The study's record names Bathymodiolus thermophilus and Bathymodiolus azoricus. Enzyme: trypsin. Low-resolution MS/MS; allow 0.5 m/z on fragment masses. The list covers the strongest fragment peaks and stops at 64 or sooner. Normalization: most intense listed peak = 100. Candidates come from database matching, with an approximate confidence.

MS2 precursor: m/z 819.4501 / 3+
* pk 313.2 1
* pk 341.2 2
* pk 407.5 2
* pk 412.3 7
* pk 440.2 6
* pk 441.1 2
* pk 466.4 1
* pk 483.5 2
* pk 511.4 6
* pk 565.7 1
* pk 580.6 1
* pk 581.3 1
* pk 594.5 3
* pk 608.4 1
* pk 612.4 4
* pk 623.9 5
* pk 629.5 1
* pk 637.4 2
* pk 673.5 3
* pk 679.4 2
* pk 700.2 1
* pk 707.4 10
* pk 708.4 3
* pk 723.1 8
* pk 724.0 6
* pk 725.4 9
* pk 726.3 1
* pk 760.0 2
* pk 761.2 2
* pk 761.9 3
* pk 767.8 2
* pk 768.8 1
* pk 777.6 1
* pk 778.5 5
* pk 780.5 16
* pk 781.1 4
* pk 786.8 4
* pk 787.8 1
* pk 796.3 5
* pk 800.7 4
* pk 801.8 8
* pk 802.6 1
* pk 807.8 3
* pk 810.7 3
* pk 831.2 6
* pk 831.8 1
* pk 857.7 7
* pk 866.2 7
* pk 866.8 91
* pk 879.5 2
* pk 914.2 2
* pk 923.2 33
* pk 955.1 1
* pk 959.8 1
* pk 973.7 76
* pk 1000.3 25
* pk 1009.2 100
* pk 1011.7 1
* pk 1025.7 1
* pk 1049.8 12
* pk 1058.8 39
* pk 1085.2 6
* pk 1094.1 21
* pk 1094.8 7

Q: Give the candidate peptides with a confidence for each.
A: VGIAVATIATDVVSAGEFNNPVRR
Estimated probability: 0.99

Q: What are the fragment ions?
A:
- 623.9: y11++
- 673.5: y12++
- 723.1: y13++
- 780.5: y14++
- 831.2: y15++
- 866.8: y16++
- 923.2: y17++
- 973.7: y18++
- 1009.2: y19++
- 1058.8: y20++
- 1094.1: y21++
- 341.2: b4
- 440.2: b5
- 511.4: b6
- 612.4: b7
- 725.4: b8
- 796.3: b9
- 707.4: b8-H2O
- 1000.3: y19-H2O++ or y19-NH3++
- 1049.8: y20-H2O++ or y20-NH3++
- 441.1: b5 isotope
- 708.4: b8-H2O isotope
- 726.3: b8 isotope

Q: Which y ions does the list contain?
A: y11, y12, y13, y14, y15, y16, y17, y18, y19, y20 and y21.

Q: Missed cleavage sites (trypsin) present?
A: 1 found, after R23.

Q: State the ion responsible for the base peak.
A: m/z 1009.2 corresponds to y19++, i.e. the last 19 residues (ATIATDVVSAGEFNNPVRR), charge 2+.

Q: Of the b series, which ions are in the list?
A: b4, b5, b6, b7, b8 and b9.